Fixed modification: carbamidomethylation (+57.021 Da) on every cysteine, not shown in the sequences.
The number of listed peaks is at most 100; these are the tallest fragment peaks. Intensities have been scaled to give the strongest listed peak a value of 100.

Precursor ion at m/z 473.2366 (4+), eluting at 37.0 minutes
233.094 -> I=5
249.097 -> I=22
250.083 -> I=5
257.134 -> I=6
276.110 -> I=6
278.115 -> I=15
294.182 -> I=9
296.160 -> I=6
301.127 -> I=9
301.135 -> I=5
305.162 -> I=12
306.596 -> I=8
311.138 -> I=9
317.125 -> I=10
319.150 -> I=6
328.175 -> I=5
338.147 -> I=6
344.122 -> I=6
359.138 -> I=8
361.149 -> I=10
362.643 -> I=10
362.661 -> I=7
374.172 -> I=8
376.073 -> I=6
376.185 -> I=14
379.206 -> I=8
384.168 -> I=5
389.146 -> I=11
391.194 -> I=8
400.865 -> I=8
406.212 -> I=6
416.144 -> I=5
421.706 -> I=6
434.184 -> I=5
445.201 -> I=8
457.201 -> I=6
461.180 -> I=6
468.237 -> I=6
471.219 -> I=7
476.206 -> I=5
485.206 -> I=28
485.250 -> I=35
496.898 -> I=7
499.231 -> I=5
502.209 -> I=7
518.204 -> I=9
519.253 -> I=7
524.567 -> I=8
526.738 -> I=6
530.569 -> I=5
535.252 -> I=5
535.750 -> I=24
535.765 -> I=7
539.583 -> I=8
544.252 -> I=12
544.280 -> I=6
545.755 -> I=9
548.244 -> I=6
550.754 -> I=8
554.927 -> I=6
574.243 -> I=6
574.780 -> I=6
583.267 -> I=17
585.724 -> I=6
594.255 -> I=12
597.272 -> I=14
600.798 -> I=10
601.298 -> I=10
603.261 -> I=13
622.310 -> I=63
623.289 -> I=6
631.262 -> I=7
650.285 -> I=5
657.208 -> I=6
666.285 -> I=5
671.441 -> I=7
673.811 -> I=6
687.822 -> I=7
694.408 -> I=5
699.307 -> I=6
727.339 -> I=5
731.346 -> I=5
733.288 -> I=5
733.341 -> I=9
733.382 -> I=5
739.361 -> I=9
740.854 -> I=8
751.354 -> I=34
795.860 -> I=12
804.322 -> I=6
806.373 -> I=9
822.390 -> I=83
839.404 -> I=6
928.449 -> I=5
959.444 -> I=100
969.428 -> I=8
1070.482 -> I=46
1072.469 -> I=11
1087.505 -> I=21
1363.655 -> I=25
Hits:
#1 VLAENYLQHAEHYFR, 0.99
Chemical formula: C87H124N24O24
Calculated mass: 1888.9220 Da
Matched intensity: 51%
Cleavages seen: 10 of 14
Neutral mass: 1888.917 Da
Order not fixed by the main ion series: V1-L2, A3-E4, Y13-R15
Fragment matches:
mz,ion
278.115,NY internal
301.127,HY internal
305.162,y2-NH3+
311.138,YF internal
338.147,HAE internal
376.185,y5++
379.206,LQH internal
400.865,y9+++
471.219,y7-H2O++
485.250,y3+
519.253,NYLQ internal
535.252,y8-H2O++
535.750,y8-NH3++
544.252,y8++
600.798,y9++
601.298,y9++ M+1
622.310,y4+
673.811,y10-NH3++
733.341,y5-H2O+
739.361,y11++
751.354,y5+
822.390,y6+
839.404,y13++
959.444,y7+
1070.482,y8-NH3+
1087.505,y8+
1363.655,y10+

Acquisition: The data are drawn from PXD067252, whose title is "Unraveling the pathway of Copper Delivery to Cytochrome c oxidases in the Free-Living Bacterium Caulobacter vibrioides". The sample comes from Caulobacter vibrioides NA1000. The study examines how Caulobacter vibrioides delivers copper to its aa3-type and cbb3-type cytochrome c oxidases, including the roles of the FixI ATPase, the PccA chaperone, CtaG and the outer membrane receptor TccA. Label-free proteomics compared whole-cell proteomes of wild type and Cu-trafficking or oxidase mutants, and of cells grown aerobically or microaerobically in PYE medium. Sample conditions: strain: NA1000; material: whole cells. Digestion: trypsin. The measurements were made on timsTOF Pro.